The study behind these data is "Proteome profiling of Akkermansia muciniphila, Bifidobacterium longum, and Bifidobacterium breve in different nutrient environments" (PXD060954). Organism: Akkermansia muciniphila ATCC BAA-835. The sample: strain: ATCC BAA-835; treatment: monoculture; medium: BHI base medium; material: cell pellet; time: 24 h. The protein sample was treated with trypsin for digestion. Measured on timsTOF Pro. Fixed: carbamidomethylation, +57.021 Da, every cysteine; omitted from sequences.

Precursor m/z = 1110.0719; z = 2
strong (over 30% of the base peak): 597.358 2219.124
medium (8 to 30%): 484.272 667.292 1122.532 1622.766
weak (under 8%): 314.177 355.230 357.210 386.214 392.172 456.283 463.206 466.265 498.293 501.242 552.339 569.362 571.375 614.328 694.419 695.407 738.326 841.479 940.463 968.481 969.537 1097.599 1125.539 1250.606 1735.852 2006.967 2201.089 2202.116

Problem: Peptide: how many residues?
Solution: Its length is 21 residues.

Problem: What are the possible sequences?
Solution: IVAAELPFQQPSSLAGFAGCR (probable, 90%)

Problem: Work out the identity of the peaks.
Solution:
- b4, 355.23
- y3, 392.17
- a5, 456.28
- y4, 463.21
- b5-H2O, 466.27
- b5, 484.27
- int. PFQQ, 501.24
- a6, 569.36
- b6, 597.36
- y6, 667.29
- b7, 694.42
- y7, 738.33
- b8, 841.48
- y18++, 968.48
- b9, 969.54
- b10, 1097.60
- y11, 1122.53
- y12, 1250.61
- y15, 1622.77
- y16, 1735.85
- y19, 2006.97
- precursor, 2219.12